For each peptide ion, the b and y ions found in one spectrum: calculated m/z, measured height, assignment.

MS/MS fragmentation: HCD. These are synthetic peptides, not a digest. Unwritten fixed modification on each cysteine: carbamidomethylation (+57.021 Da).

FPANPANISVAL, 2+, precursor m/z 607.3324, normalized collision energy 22
203.139|1000 y2
1011.526|715 b10
132.102|414 y1
912.457|368 b9
969.536|355 y10
1082.563|295 b11
825.425|192 b8
712.341|139 b7
302.207|66 y3

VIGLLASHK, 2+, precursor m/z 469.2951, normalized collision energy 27
725.430|1000 y7
213.160|223 b2
555.325|166 y5
270.181|104 b3
419.761|92 y8^2
838.515|90 y8
442.241|85 y4
363.219|64 y7^2
383.265|46 b4
668.409|45 y6
371.204|43 y3
284.172|33 y2
147.113|24 y1
334.708|10 y6^2
496.349|8 b5

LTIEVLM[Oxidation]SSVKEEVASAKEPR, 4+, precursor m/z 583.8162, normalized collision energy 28
706.709|1000 y19^3
669.014|683 y18^3
626.000|472 y17^3
215.139|431 b2
740.391|290 y20^3
592.977|252 y16^3
272.172|229 y2
832.420|96 y15^2
888.962|85 y16^2
758.902|70 y14^2
555.282|68 y15^3
938.496|62 y17^2
344.193|52 y6^2
687.378|46 y6
1003.017|43 y18^2
758.416|40 y7
715.386|35 y13^2
457.266|34 b4
529.309|30 y4
401.214|30 y3
379.711|30 y7^2
558.288|29 y10^2
600.346|24 y5
622.336|19 y11^2
429.246|19 y8^2
556.334|17 b5
506.270|15 y14^3
175.119|13 y1

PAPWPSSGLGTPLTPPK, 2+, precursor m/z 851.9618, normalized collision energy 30
1251.694|1000 y13
341.218|867 y3
767.917|333 y15^2
626.351|292 y13^2
169.097|226 b2
244.166|202 y2
452.229|166 b4
652.403|141 y6
266.150|134 b3
719.390|128 y14^2
803.435|116 y16^2
147.113|109 y1
810.472|106 y8
1154.642|100 y12
1067.609|81 y11
980.578|73 y10
442.266|73 y4
1362.705|72 b14
1051.521|71 b11
549.282|42 b5
1534.826|38 y15
950.473|35 b10

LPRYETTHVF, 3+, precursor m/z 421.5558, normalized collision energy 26
575.288|1000 y9^2
166.086|192 y1
499.756|83 b8^2
265.155|59 y2
604.309|40 y5
861.446|30 b7
526.762|28 y8^2
549.291|20 b9^2
402.214|13 y3
503.261|9 y4
330.179|7 b5^2
896.415|6 y7
211.144|5 b2

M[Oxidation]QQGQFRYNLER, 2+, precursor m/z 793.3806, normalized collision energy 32
175.119|1000 y1
719.863|296 y11^2
694.352|266 y5
1411.642|134 b11
276.101|133 b2
655.834|124 y10^2
531.289|115 y4
304.162|88 y2
591.804|81 y9^2
417.246|69 y3
404.160|67 b3
585.261|39 b9^2
499.264|30 y7^2
641.803|28 b10^2
1282.600|25 b10
892.409|23 b7
997.521|22 y7
589.240|22 b5
563.294|20 y8^2
706.325|17 b11^2
1169.516|15 b9
1182.601|15 y9

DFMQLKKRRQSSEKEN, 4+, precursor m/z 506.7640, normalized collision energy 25
587.984|1000 y14^3
588.318|914 b14^3
544.304|230 y13^3
263.103|104 b2
501.618|53 y12^3
631.332|46 b15^3
631.334|46 y10^2
637.007|43 y15^3
133.061|36 y1
463.923|18 y11^3
421.225|8 y10^3
545.619|7 b13^3
817.925|7 b13^2

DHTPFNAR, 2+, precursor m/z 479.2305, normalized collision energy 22
604.320|1000 y5
253.093|657 b2
354.141|480 b3
705.368|471 y6
421.717|125 y7^2
507.267|19 y4
175.119|18 y1
353.188|14 y6^2
783.342|6 b7
302.664|5 y5^2